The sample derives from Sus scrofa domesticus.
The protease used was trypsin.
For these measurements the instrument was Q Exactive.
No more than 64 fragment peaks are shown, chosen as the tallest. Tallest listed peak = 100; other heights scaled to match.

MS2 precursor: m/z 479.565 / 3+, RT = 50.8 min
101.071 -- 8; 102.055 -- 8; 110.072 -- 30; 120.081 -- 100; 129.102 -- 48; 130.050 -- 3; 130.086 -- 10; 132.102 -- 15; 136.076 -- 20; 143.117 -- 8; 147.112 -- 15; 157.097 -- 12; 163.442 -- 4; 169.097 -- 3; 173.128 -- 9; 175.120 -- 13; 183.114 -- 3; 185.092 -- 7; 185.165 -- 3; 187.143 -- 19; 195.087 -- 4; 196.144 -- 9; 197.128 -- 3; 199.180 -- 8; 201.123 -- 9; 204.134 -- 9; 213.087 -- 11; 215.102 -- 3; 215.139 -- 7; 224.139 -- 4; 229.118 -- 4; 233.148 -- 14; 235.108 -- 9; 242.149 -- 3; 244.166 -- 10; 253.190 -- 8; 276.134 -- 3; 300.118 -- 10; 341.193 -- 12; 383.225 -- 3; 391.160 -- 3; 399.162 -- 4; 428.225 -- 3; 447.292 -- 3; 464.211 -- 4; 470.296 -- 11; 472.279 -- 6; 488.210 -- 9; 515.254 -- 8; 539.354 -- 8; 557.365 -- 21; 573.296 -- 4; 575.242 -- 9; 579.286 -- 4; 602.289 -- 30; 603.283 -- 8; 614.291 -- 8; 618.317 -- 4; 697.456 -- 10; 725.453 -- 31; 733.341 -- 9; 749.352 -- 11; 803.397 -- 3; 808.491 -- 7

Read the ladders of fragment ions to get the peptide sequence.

A neutral mass of 1435.673 Da follows from the precursor at m/z 479.565 with charge 3+.

The y series goes from the C-terminus, and its starting value is water plus a proton (19.018):
y1 147.112: +128.094 = K
y2 204.134: +57.022 = G
y3 341.193: +137.059 = H
y4 428.225: +87.032 = S
y5 515.254: +87.029 = S
y6 602.289: +87.035 = S
y7 749.352: +147.063 = F
From the last y ion to the intact peptide (MH+): 687.33 = residues not identified by this step

b fragments, read from the N-terminus, starting with one proton (1.007):
b2 185.092: +184.085 = a gap that fits P + S (order open)
b3 300.118: +115.026 = D
b5 575.242: +275.124 = a gap that fits F + Q, or K + M(+15.99) (order open)

Joining the ladders at b 575.242 and y 749.352: 113.09 = L/I

Reading, N- to C-terminus: [184.085]D[275.124]LFSSSHGK (unresolved stretches are given as masses). Any L could be I.

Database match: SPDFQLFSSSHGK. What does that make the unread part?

Gap 184.085 -> SP (184.085)
Gap 275.124 -> FQ (275.127)
Total: 1435.673 Da calculated, 1435.673 Da from the precursor.

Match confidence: 99%
Interpreted peaks: {"y1": 147.11, "y2": 204.13, "y3": 341.19, "y4": 428.23, "y5": 515.25, "y6": 602.29, "y7": 749.35, "b2": 185.09, "b3": 300.12, "b5": 575.24, "y1-H2O": 129.10, "y1-NH3": 130.09, "a2": 157.10, "internal DFQ": 391.16, "internal SSSH": 399.16, "internal PDFQ": 488.21, "immonium Q": 101.07, "immonium H": 110.07, "immonium F": 120.08}